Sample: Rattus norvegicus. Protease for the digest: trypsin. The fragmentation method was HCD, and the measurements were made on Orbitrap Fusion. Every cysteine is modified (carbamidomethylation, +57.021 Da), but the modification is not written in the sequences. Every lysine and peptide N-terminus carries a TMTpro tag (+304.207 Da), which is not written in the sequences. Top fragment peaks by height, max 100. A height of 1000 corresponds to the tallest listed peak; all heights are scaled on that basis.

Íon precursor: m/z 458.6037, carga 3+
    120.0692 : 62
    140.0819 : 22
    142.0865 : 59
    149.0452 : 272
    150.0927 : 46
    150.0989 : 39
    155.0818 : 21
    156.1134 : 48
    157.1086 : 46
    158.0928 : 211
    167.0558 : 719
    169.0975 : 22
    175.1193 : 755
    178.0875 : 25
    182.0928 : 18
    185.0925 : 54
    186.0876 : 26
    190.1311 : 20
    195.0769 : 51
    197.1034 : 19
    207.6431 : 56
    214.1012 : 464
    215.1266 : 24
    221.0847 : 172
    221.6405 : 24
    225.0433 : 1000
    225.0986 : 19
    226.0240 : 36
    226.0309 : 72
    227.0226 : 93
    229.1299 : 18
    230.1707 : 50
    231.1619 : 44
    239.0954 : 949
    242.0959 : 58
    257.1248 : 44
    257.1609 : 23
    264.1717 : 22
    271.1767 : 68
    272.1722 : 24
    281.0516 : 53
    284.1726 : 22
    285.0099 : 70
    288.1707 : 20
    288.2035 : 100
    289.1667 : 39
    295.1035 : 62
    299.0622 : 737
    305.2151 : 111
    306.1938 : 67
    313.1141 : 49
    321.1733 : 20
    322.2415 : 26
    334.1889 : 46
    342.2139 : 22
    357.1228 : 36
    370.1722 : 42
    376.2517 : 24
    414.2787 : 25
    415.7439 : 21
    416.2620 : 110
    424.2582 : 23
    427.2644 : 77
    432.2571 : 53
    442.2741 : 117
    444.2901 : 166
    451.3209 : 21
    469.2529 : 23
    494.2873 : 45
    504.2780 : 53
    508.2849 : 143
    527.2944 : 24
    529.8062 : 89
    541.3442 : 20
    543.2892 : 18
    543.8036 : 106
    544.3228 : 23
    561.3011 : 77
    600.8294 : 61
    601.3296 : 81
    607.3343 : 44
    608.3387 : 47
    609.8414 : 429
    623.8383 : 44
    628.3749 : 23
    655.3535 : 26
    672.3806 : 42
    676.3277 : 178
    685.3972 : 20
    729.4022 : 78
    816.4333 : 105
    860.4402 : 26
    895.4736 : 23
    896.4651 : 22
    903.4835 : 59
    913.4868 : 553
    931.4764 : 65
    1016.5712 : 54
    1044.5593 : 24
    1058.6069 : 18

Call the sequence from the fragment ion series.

The precursor has m/z 458.6037 and charge 3+, which gives a neutral mass of 1372.789 Da.

y ions: C-terminus first, starting mass water plus a proton (19.018):
y1 175.1193: +156.1015 = R
y2 288.2035: +113.0842 = L/I
y ion 416.2620: +128.0585 = a gap consistent with Q, or A + G
y ion 544.3228: +128.0608 = Q
y ion 672.3806: +128.0578 = Q
y ion 729.4022: +57.0216 = G
y ion 816.4333: +87.0311 = S
y ion 913.4868: +97.0535 = P
What remains between the final y ion and the whole peptide (MH+)? 460.31 = R with the terminal +304.21

The steps fix RPSGQQ[128.0585]LR, where a mass stands for residues that they leave open. Leu and Ile weigh the same, so both are written L.

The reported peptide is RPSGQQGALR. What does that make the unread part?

The gap of 128.0585 is GA, calculated 128.059.
Total: 1372.786 Da calculated, 1372.789 Da from the precursor.

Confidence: confident
Ions assigned: 157.11 [y1-18]; 158.09 [y1-17]; 175.12 [y1]; 231.16 [b1^2]; 257.12 [int QGA]; 271.18 [y2-17]; 288.20 [y2]; 305.22 [intact tag]; 342.21 [y3-17]; 370.17 [int PSGQ]; 415.74 [b5^2]; 416.26 [y4]; 508.28 [b7^2]; 527.29 [y5-17]; 541.34 [b2-17]; 543.80 [b8^2]; 544.32 [y5]; 628.37 [b3-17]; 655.35 [y6-17]; 672.38 [y6]; 685.40 [b4-17]; 729.40 [y7]; 816.43 [y8]; 895.47 [y9-18]; 896.47 [y9-17]; 913.49 [y9]